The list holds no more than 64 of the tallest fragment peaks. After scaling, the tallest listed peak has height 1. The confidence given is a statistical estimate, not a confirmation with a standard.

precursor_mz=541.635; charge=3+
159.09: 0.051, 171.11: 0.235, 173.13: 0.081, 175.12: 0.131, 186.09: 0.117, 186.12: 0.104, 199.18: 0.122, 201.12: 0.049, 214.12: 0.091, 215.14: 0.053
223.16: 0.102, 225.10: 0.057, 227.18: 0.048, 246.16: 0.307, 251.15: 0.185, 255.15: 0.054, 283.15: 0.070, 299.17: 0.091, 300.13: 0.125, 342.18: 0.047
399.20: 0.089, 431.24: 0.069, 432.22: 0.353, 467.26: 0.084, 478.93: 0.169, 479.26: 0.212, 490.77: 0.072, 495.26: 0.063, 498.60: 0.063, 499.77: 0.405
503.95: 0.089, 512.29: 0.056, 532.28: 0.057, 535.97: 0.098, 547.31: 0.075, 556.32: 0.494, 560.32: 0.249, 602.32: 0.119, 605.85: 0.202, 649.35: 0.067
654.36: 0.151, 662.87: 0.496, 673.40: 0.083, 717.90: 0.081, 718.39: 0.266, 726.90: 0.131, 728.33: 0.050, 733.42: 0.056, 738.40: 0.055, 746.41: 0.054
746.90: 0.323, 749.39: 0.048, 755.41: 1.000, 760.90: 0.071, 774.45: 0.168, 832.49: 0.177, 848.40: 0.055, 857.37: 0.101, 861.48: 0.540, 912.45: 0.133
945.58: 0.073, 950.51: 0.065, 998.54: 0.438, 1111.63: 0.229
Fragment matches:
171.11 b(2)
175.12 y(1)
186.09 int GQ
186.12 int KG
214.12 int NV
215.14 int TL
223.16 int LH-CO
225.10 int HS
246.16 y(2)
251.15 int LH
299.17 b(3)
300.13 int GQN
342.18 int QNV
399.20 int GQNV
431.24 y(8)++
432.22 y(4)
490.77 y(9)-H2O++
495.26 b(5)-NH3
499.77 y(9)++
503.95 y(14)+++
512.29 b(5)
535.97 precursor-NH3+++
547.31 y(10)-H2O++
556.32 y(10)++
560.32 y(5)
605.85 y(11)++
654.36 y(12)-NH3++
662.87 y(12)++
673.40 y(6)
717.90 y(13)-H2O++
718.39 y(13)-NH3++
726.90 y(13)++
746.41 y(14)-H2O++
746.90 y(14)-NH3++
755.41 y(14)++
774.45 y(7)
861.48 y(8)
950.51 b(9)
998.54 y(9)
1111.63 y(10)
Best candidate: LGQNVLHSTLKGEAR (99%)
PTMs: none
Chemical formula: C69H119N23O22
Calculated mass: 1621.8900 Da
Share of listed intensity explained: 79%
Bond coverage: 13 of 14
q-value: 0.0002
Precursor neutral mass: 1621.883 Da
Order not fixed by the main ion series: G12-E13

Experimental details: Digest: trypsin. Instrument and fragmentation method: Orbitrap Fusion, HCD.